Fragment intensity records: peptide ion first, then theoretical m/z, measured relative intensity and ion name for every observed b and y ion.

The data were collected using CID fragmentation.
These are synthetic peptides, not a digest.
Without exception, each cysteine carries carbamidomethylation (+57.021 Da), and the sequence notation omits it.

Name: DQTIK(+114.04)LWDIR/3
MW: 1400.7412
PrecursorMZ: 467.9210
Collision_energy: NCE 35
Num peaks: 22
175.119 4 y(1)
244.093 23 b(2)
288.203 39 y(2)
295.158 20 y(4)^2
345.140 6 b(3)
350.685 7 b(5)^2
351.700 22 y(5)^2
403.230 45 y(3)
407.227 12 b(6)^2
458.225 15 b(4)
472.769 5 y(6)^2
500.267 9 b(7)^2
529.311 18 y(7)^2
557.780 9 b(8)^2
579.835 100 y(8)^2
589.309 67 y(4)
614.322 1 b(9)^2
643.864 8 y(9)^2
700.362 8 b(5)
702.393 20 y(5)
813.446 7 b(6)
944.531 1 y(6)

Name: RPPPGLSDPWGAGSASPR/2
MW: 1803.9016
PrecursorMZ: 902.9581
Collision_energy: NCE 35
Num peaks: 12
702.353 1 y(8)
723.860 2 b(15)^2
776.381 4 y(16)^2
820.431 81 b(8)
824.908 8 y(17)^2
888.432 5 y(9)
985.485 100 y(10)
1446.712 1 b(15)
1454.702 1 y(15)
1533.745 1 b(16)
1551.755 2 y(16)
1648.808 3 y(17)

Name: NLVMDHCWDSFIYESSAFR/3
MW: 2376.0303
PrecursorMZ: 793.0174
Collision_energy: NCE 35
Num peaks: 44
322.187 13 y(2)
327.203 2 b(3)
348.669 1 y(6)^2
393.224 19 y(3)
430.201 8 y(7)^2
435.683 2 b(7)^2
458.243 3 b(4)
480.257 27 y(4)
486.743 5 y(8)^2
528.723 2 b(8)^2
560.277 2 y(9)^2
567.289 46 y(5)
573.270 2 b(5)
586.237 4 b(9)^2
603.793 2 y(10)^2
629.753 15 b(10)^2
661.307 3 y(11)^2
696.331 41 y(6)
703.287 49 b(11)^2
710.329 3 b(6)
754.346 3 y(12)^2
759.829 74 b(12)^2
834.362 1 y(13)^2
841.361 41 b(13)^2
859.394 100 y(7)
870.360 3 b(7)
902.891 2 y(14)^2
905.882 40 b(14)^2
949.398 32 b(15)^2
960.404 1 y(15)^2
972.479 21 y(8)
992.914 9 b(16)^2
1025.925 5 y(16)^2
1028.432 16 b(17)^2
1056.439 3 b(8)
1075.459 14 y(17)^2
1101.967 11 b(18)^2
1119.547 3 y(9)
1132.001 2 y(18)^2
1171.466 4 b(9)
1206.579 2 y(10)
1258.498 3 b(10)
1405.566 7 b(11)
1518.650 8 b(12)

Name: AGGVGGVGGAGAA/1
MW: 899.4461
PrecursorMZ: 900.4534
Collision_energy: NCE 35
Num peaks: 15
342.177 2 b(5)
399.199 4 b(6)
403.194 7 y(6)
498.267 10 b(7)
502.262 5 y(7)
555.289 10 b(8)
559.283 11 y(8)
612.310 8 b(9)
616.305 17 y(9)
683.347 39 b(10)
715.373 3 y(10)
740.369 25 b(11)
772.395 30 y(11)
811.406 100 b(12)
829.416 12 y(12)

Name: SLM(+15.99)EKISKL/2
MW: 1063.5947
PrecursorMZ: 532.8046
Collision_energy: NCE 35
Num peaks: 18
201.123 26 b(2)
260.197 21 y(2)
347.229 29 y(3)
348.159 12 b(3)
359.694 6 b(6)^2
403.210 6 b(7)^2
432.747 100 y(7)^2
460.313 24 y(4)
467.257 91 b(8)^2
477.201 59 b(4)
489.289 15 y(8)^2
588.408 24 y(5)
605.296 18 b(5)
717.451 38 y(6)
718.380 50 b(6)
805.412 47 b(7)
864.486 38 y(7)
933.507 9 b(8)

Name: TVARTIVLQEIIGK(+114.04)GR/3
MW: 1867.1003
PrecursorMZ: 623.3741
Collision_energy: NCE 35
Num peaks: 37
201.123 4 b(2)
214.634 3 b(4)^2
232.140 7 y(2)
266.154 1 y(4)^2
322.696 9 y(5)^2
371.235 9 b(7)^2
379.238 3 y(6)^2
428.262 8 b(4)
443.759 3 y(7)^2
474.278 14 y(3)
491.806 9 b(9)^2
507.788 6 y(8)^2
529.309 5 b(5)
531.300 100 y(4)
556.327 57 b(10)^2
564.330 12 y(9)^2
612.869 30 b(11)^2
642.393 12 b(6)
644.384 64 y(5)
669.411 11 b(12)^2
670.406 3 y(11)^2
697.922 9 b(13)^2
720.930 3 y(12)^2
741.462 20 b(7)
757.468 17 y(6)
798.981 4 y(13)^2
818.991 18 b(14)^2
834.499 14 y(14)^2
847.502 4 b(15)^2
854.546 15 b(8)
884.034 3 y(15)^2
886.510 14 y(7)
982.604 5 b(9)
1014.569 3 y(8)
1111.647 13 b(10)
1224.731 6 b(11)
1226.722 2 y(10)

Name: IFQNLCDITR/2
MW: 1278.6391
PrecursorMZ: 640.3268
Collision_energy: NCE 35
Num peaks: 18
261.160 18 b(2)
276.167 30 y(2)
332.658 3 y(5)^2
389.218 33 b(3)
446.221 4 y(7)^2
503.261 18 b(4)
504.278 33 y(4)
510.251 72 y(8)^2
583.785 51 y(9)^2
616.345 42 b(5)
664.308 100 y(5)
776.376 13 b(6)
777.392 29 y(6)
891.403 84 b(7)
1004.487 18 b(8)
1019.494 54 y(8)
1105.535 9 b(9)
1166.562 3 y(9)

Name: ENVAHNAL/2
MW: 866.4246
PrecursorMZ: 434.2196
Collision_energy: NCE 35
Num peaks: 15
132.102 57 y(1)
203.139 13 y(2)
244.093 20 b(2)
312.677 13 y(6)^2
317.182 10 y(3)
343.161 20 b(3)
368.672 63 b(7)^2
369.698 13 y(7)^2
414.198 3 b(4)
454.241 40 y(4)
525.278 100 y(5)
551.257 3 b(5)
624.346 47 y(6)
665.300 7 b(6)
736.337 50 b(7)

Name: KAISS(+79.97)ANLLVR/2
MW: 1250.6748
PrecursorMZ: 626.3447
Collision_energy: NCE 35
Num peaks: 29
175.119 4 y(1)
200.139 13 b(2)
274.187 39 y(2)
284.131 2 b(5)^2
313.223 64 b(3)
319.649 7 b(6)^2
343.221 6 y(6)^2
387.271 73 y(3)
400.255 36 b(4)
426.721 6 y(7)^2
433.213 5 b(8)^2
470.237 13 y(8)^2
489.755 3 b(9)^2
500.355 53 y(4)
526.779 25 y(9)^2
539.289 17 b(10)^2
562.297 100 y(10)^2
567.254 28 b(5)
614.398 81 y(5)
638.291 9 b(6)
685.436 93 y(6)
752.334 35 b(7)
852.434 27 y(7)
865.418 24 b(8)
939.466 85 y(8)
978.502 32 b(9)
1052.550 45 y(9)
1077.570 48 b(10)
1123.587 54 y(10)

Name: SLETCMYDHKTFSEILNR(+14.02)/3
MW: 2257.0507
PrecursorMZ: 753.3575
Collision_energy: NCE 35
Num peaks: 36
303.178 3 y(2)
330.166 4 b(3)
373.214 5 y(6)^2
416.262 10 y(3)
431.214 3 b(4)
529.346 11 y(4)
561.319 11 y(9)^2
569.221 3 b(9)^2
591.244 5 b(5)
629.849 30 y(10)^2
633.268 9 b(10)^2
658.388 30 y(5)
683.792 16 b(11)^2
687.362 17 y(11)^2
722.285 27 b(6)
745.420 44 y(6)
757.326 1 b(12)^2
768.894 14 y(12)^2
800.842 8 b(13)^2
834.414 19 y(13)^2
865.363 6 b(14)^2
885.348 5 b(7)
892.489 27 y(7)
914.429 39 y(14)^2
921.906 6 b(15)^2
964.953 100 y(15)^2
978.448 3 b(16)^2
993.536 26 y(8)
1000.375 5 b(8)
1029.475 98 y(16)^2
1035.469 3 b(17)^2
1086.017 3 y(17)^2
1121.631 5 y(9)
1137.434 5 b(9)
1258.690 9 y(10)
1265.529 3 b(10)

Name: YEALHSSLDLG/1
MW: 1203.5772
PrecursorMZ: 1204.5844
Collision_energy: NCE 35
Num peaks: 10
591.298 1 y(6)
614.293 13 b(5)
701.325 13 b(6)
728.357 14 y(7)
788.357 7 b(7)
841.441 4 y(8)
901.441 26 b(8)
912.479 8 y(9)
1016.468 70 b(9)
1129.552 100 b(10)